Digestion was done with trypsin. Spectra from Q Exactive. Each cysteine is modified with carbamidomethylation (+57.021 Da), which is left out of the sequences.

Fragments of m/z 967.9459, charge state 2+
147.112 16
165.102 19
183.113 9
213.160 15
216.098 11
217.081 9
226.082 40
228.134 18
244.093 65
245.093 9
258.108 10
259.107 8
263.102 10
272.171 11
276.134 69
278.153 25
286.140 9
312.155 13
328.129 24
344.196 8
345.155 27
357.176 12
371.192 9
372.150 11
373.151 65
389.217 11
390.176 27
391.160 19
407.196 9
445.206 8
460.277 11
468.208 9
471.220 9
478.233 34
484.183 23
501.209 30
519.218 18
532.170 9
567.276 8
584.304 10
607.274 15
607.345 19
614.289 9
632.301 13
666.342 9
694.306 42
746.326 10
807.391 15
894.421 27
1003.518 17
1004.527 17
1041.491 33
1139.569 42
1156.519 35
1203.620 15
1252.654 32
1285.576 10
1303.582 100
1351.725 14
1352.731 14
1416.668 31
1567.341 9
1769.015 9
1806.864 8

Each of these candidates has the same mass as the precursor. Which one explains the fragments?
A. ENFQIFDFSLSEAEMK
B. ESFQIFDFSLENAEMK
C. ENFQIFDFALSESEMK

Option A. Matched ions (b and y): 16 for A, 5 for B and 12 for C.

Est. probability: 99%
Peak identities: y(11) 1303.58 | int FQ 276.13 | b(2) 244.09 | b(3)-H2O 373.15 | y(6) 694.31 | b(2)-H2O 226.08 | y(10) 1156.52 | y(4) 478.23 | y(9) 1041.49 | y(12) 1416.67 | b(4)-H2O 501.21 | int NFQ 390.18 | y(8) 894.42 | y(2) 278.15 | b(3) 391.16 | b(4) 519.22 | y(1) 147.11 | y(5) 607.27 | y(7) 807.39 | b(5) 632.30 | a(2) 216.10 | int FQI 389.22 | y(11)-H2O 1285.58 | int FD 263.10 | b(5)-H2O 614.29 | y(3) 407.20 | int SE 217.08
Probable second peptide in the scan: LNAGEVVIGDGGFVFALEK, 2+, precursor 968.02. Ions: b(2) 228.13 | y(4) 460.28 | b(6) 584.30 | y(5) 607.35 | y(11) 1139.57 | y(12) 1252.65 | y(13) 1351.73